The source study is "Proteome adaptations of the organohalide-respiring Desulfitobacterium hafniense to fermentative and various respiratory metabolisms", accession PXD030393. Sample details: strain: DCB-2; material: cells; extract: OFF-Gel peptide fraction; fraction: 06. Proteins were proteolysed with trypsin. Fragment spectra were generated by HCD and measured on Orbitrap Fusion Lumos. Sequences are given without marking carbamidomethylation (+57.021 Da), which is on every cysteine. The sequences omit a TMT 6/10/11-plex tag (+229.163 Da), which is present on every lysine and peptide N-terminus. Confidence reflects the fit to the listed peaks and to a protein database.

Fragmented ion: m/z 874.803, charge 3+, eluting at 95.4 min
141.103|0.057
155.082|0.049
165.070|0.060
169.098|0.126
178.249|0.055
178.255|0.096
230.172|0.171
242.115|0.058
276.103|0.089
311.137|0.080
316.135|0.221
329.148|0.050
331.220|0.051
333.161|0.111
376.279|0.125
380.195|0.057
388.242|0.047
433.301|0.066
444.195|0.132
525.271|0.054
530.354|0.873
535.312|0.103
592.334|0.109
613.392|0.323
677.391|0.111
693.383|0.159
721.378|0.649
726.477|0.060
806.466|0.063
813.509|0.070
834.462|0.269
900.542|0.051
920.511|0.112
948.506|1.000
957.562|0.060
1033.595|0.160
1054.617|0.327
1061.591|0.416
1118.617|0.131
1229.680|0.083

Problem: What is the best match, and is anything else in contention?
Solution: TGFGEINLPAM[Oxidation]QPGSSIM[Oxidation]PGK
Confidence: 99%

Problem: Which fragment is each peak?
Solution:
internal-PA-CO: 141.103
internal-PG: 155.082
internal-PA: 169.098
intact tag: 230.172
internal-PGS: 242.115
internal-M[Oxidation]Q: 276.103
internal-PAM[Oxidation]: 316.135
internal-PGSS: 329.148
b1: 331.220
y1: 376.279
b2: 388.242
y2: 433.301
internal-PAM[Oxidation]Q: 444.195
y3: 530.354
b3: 535.312
b4: 592.334
y4-CH4SO: 613.392
y4: 677.391
a5: 693.383
b5: 721.378
y5-CH4SO: 726.477
a6: 806.466
y6-CH4SO: 813.509
b6: 834.462
y7-CH4SO: 900.542
a7: 920.511
b7: 948.506
y8-CH4SO: 957.562
a8: 1033.595
y9-CH4SO: 1054.617
b8: 1061.591
y9: 1118.617
b10: 1229.680

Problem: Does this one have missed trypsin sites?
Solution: Missed sites: 0.

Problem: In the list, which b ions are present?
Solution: b1, b2, b3, b4, b5, b6, b7, b8 and b10.